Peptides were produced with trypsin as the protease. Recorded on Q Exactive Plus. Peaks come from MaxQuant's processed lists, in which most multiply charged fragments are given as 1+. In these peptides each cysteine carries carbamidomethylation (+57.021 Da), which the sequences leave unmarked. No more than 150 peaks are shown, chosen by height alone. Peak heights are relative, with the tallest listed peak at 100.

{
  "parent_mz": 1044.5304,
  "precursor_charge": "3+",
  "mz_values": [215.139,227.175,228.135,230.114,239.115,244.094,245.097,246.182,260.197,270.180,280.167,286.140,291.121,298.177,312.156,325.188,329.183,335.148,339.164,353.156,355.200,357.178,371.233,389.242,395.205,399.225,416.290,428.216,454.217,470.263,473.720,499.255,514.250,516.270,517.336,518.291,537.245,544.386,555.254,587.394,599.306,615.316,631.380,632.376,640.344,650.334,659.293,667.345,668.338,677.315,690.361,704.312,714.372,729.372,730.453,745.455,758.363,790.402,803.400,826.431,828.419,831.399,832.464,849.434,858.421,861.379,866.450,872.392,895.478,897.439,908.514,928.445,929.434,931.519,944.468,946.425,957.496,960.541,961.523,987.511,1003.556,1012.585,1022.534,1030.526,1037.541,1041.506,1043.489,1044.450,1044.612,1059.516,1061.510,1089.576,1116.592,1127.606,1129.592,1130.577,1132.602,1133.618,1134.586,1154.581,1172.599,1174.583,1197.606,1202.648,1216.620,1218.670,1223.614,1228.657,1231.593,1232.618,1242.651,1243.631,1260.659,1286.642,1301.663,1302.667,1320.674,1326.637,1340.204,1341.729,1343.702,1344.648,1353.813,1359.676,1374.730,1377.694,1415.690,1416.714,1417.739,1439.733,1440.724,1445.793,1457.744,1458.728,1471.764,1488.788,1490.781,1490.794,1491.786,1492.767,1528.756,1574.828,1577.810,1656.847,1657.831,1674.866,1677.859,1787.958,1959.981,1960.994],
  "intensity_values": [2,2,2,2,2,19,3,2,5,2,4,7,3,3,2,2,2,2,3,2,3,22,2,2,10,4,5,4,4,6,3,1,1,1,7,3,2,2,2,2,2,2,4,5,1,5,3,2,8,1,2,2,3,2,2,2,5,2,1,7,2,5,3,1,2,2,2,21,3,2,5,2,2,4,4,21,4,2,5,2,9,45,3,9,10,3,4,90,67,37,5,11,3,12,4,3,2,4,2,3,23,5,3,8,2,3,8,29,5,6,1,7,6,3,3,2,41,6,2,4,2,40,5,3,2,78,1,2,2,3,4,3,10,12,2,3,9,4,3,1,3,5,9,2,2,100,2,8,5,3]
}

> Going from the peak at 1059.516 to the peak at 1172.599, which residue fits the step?
Spacing 113.083 -> leucine or isoleucine (L/I), residue mass 113.084.

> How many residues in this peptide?
28 residues long.

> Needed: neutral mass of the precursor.
With 1.00728 as the proton mass, (m/z − 1.00728) × 3 = 3130.569 Da.

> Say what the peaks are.
m/z 1674.866: y15
m/z 1377.694: y12
m/z 1320.674: y11
m/z 1344.648: b12
m/z 1059.516: b9
m/z 1172.599: b10
m/z 946.425: b8
m/z 1458.728: y26^2
m/z 1457.744: b13
m/z 1037.541: y8
m/z 1490.781: y13
m/z 1577.810: y14
m/z 668.338: b6
m/z 1787.958: y16
m/z 1223.614: y10
m/z 286.140: internal IGD
m/z 517.336: y4
m/z 1326.637: b12-H2O
m/z 1232.618: y22^2
m/z 1959.981: y18
m/z 260.197: y2
m/z 908.514: y7
m/z 650.334: b6-H2O
m/z 831.399: b7
m/z 399.225: internal DLIG
m/z 280.167: internal LPS-H2O
m/z 1440.724: b13-NH3
m/z 1960.994: y18 M+1
m/z 1041.506: b9-H2O
m/z 1154.581: b10-H2O
m/z 1491.786: y13 M+1
m/z 1359.676: y12-H2O
m/z 355.200: internal PSIG
m/z 298.177: internal LPS
m/z 473.720: b8^2
m/z 1439.733: b13-H2O
m/z 615.316: b11^2
m/z 335.148: b3-H2O
m/z 745.455: y6
m/z 353.156: b3
m/z 325.188: internal IGPG
m/z 537.245: b5-H2O
m/z 555.254: b5
m/z 239.115: internal TH
m/z 215.139: internal TL
m/z 389.242: y3
m/z 227.175: internal LI
m/z 1657.831: y15-NH3
m/z 371.233: y3-H2O
m/z 1656.847: y15-H2O
m/z 729.372: b13^2
m/z 640.344: a6

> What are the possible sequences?
NTHTTLYDLIGDLPSIGPGEEYIDKELK
Conf.: firm